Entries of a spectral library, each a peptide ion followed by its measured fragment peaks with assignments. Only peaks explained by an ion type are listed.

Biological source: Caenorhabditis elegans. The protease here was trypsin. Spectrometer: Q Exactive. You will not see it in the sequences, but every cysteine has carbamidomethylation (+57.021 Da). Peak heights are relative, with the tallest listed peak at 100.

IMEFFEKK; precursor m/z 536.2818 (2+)
84.081: 14 <imm. K-NH3>, 86.097: 100 <imm. L/I>, 120.081: 15 <imm. F>, 129.102: 26 <y_1-H2O>, 217.137: 39 <a_2>, 245.131: 11 <b_2>,
275.208: 9 <y_2>, 479.737: 6 <y_7 2+>, 551.318: 4 <y_4>, 698.386: 7 <y_5>, 809.418: 2 <y_6-H2O>, 827.430: 17 <y_6>,
958.467: 9 <y_7>
Est. probability: 99%